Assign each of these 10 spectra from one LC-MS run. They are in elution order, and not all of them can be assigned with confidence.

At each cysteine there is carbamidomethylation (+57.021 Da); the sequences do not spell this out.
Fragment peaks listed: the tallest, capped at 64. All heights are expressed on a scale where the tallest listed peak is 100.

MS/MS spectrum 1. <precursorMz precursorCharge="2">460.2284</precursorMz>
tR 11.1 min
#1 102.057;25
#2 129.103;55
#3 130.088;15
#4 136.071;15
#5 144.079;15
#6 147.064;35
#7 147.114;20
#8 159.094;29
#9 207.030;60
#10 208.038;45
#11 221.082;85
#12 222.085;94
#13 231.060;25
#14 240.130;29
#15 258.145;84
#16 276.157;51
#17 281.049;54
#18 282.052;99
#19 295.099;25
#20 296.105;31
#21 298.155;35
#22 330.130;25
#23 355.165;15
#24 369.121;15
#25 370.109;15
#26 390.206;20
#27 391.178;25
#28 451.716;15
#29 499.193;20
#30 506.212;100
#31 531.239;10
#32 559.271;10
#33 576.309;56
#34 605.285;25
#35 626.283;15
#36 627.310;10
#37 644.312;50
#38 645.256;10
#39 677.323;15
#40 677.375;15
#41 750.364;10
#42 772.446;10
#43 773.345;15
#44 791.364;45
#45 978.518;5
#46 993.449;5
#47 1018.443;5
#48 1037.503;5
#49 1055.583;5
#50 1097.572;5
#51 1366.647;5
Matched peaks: 147.114 is y1, 276.157 is y2, 391.178 is y3, 506.212 is y4, 791.364 is y6, 644.312 is b5, 773.345 is b6, 129.103 is y1-H2O, 130.088 is y1-NH3, 258.145 is y2-H2O, 626.283 is b5-H2O, 451.716 is precursor-NH3 2+, 102.057 is immonium E
Top candidate: KREDDEK
Conf.: 90%
Intensity explained: 34%
Protein's organism: Oryctolagus cuniculus

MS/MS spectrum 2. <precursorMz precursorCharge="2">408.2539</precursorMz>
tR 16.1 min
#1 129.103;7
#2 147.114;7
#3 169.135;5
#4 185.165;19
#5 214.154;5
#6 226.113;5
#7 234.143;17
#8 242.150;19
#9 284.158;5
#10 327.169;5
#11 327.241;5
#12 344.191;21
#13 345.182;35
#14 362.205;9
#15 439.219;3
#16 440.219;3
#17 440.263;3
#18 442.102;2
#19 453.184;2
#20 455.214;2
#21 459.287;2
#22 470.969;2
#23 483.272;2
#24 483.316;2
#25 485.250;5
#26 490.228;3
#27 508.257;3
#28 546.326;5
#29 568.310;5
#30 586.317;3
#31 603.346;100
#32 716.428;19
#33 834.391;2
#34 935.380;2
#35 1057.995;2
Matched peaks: 147.114 is y1, 234.143 is y2, 362.205 is y3, 546.326 is y5, 603.346 is y6, 716.428 is y7, 129.103 is y1-H2O, 344.191 is y3-H2O, 345.182 is y3-NH3, 586.317 is y6-NH3, 185.165 is a2, 214.154 is int IQ-CO, 242.150 is int IQ
Top candidate: VLGAIQSK
Conf.: 95%
Intensity explained: 79%
Protein's organism: Oryctolagus cuniculus

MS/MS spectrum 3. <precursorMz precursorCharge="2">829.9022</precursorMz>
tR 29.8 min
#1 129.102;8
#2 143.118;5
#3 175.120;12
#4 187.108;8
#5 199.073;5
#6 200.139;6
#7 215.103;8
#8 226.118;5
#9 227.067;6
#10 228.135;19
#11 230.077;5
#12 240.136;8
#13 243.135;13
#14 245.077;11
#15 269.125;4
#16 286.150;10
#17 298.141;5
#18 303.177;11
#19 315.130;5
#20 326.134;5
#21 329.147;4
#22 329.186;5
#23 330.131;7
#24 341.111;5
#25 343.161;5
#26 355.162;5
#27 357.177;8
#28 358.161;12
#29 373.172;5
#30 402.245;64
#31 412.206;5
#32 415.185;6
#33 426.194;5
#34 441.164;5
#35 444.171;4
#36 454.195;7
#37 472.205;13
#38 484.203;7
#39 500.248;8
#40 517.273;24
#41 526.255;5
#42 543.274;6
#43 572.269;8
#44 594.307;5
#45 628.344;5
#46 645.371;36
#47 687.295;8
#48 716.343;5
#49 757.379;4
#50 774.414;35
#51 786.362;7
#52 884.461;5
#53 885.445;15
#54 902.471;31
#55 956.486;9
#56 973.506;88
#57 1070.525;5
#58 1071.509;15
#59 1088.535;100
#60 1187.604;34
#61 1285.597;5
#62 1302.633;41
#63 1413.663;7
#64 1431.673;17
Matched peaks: nothing assigned
Top candidate: unidentified

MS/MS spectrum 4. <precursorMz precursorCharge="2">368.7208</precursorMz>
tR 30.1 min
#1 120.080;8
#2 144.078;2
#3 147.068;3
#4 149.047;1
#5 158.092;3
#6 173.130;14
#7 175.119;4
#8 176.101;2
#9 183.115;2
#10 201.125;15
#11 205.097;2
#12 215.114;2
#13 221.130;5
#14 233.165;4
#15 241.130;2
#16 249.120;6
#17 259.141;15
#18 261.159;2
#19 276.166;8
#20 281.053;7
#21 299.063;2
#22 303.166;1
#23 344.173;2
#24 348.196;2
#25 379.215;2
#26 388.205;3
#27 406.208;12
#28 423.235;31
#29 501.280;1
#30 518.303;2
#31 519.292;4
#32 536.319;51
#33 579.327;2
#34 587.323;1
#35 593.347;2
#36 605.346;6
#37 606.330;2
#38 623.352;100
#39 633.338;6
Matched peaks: nothing assigned
Top candidate: not identified

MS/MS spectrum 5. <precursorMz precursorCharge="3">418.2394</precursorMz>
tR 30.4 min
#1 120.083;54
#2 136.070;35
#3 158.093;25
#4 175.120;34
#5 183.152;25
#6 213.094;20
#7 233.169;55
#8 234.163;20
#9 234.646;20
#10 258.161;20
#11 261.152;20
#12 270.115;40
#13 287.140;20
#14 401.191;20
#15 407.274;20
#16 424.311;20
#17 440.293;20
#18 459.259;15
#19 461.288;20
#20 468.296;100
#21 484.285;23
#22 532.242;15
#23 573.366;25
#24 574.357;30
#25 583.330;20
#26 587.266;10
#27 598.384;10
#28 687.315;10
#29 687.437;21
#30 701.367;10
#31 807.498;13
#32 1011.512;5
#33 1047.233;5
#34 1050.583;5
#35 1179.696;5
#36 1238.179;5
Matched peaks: nothing assigned
Top candidate: no reliable match

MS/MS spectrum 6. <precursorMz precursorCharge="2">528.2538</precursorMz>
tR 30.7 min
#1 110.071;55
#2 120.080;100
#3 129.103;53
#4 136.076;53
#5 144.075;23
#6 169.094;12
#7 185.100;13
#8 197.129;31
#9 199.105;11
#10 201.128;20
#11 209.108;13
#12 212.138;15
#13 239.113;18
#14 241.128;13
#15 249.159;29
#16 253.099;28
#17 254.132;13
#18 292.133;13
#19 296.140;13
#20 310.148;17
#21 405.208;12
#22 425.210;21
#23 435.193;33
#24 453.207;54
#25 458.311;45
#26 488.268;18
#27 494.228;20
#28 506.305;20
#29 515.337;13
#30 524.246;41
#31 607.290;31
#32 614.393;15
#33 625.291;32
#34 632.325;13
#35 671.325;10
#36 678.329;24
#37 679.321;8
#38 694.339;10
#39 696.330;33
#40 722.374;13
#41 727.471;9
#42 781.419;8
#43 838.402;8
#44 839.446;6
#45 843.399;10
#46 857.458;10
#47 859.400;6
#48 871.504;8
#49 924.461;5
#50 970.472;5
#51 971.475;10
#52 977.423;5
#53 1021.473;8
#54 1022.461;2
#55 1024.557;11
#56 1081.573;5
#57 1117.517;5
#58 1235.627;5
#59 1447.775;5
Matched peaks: 524.246 is y4, 625.291 is y5, 924.461 is y7, 679.321 is b5, 607.290 is y5-H2O, 120.080 is immonium F
Top candidate: MLWTFDSR
Conf.: 60%

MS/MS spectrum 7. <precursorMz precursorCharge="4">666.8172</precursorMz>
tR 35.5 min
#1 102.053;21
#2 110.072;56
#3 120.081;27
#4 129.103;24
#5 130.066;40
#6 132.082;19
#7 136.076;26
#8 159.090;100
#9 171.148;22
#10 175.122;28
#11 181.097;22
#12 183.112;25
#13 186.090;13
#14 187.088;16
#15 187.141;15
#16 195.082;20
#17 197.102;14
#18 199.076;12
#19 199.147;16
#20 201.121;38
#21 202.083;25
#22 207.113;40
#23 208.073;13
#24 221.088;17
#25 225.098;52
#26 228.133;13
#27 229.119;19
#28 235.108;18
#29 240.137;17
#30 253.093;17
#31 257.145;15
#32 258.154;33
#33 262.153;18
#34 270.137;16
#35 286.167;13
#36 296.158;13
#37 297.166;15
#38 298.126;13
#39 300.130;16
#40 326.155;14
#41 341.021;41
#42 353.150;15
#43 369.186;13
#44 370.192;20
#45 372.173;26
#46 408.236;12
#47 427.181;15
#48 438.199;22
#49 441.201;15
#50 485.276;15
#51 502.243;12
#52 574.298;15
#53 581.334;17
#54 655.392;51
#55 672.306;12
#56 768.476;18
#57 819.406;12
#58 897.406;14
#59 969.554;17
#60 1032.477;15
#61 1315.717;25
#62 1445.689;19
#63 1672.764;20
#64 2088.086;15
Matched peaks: nothing assigned
Top candidate: unidentified

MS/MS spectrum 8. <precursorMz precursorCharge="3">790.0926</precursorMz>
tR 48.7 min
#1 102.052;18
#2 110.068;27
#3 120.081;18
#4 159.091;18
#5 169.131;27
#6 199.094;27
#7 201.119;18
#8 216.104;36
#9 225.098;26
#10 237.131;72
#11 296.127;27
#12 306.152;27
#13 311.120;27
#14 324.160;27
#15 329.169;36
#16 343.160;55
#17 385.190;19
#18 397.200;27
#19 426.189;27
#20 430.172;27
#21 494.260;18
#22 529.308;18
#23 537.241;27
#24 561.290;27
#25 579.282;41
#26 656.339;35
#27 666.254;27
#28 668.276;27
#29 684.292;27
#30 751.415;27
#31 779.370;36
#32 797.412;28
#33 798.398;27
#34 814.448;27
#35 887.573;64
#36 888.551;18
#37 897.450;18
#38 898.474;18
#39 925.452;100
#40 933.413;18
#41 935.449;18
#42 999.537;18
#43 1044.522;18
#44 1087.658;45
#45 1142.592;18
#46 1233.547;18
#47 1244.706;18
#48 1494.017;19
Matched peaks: 887.573 is y8, 1087.658 is y10, 237.131 is b2, 324.160 is b3, 684.292 is b6, 925.452 is b8, 561.290 is b10 2+, 306.152 is b3-H2O, 779.370 is b7-H2O, 897.450 is a8, 656.339 is int PVCSLV, 110.068 is immonium H, 159.091 is immonium W
Top candidate: VHSWSSLQPVCSLVTSQLVIK
Conf.: 50%

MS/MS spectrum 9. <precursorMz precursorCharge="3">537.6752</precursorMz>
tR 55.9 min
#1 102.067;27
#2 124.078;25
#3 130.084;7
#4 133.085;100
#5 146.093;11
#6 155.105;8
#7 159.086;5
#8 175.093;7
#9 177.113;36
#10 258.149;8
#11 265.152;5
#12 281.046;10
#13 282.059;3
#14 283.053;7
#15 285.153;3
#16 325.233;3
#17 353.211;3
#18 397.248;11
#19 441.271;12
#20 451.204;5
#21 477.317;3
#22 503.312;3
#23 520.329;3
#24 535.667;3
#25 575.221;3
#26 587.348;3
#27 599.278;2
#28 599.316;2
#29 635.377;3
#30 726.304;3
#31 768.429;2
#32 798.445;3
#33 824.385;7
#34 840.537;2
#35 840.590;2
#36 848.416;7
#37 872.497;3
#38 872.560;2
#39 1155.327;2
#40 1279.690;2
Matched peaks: 587.348 is y9 2+, 840.537 is b7, 477.317 is b8 2+
Top candidate: KIPVVFRLQELLR
Conf.: 40%

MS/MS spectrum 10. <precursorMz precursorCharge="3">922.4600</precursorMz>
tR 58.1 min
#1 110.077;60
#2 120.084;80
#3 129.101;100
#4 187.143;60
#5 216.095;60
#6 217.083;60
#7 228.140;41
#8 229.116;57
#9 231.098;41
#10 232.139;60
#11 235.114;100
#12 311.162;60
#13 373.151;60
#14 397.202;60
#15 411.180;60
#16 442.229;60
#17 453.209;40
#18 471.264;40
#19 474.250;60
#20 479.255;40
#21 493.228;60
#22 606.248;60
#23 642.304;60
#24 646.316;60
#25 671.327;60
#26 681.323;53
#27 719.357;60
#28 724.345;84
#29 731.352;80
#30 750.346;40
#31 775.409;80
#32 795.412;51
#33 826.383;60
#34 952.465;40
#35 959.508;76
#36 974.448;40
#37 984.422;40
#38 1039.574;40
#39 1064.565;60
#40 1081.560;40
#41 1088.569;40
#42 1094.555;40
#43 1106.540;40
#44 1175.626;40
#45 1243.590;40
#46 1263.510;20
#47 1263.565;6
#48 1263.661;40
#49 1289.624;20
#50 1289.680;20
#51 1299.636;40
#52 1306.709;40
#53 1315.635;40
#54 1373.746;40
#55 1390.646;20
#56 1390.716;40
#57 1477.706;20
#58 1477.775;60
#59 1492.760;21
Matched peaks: nothing assigned
Top candidate: unassigned

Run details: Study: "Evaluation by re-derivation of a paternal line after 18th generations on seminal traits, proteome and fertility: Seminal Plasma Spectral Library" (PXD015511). Sample species: Oryctolagus cuniculus. The study asks whether 18 generations of selection for daily weight gain in a paternal rabbit line changed semen traits, the seminal plasma and sperm proteome, and fertility, by comparing two groups re-derived from vitrified embryos. These runs form a spectral library: a pool of seminal plasma from both groups, split into gel slices and run in data-dependent mode to support later SWATH quantification. Sample conditions: strain: paternal line R; material: seminal plasma; extract: 1D SDS-PAGE gel slices, in-gel trypsin digest. The digest was prepared with trypsin. Instrument | TripleTOF 5600.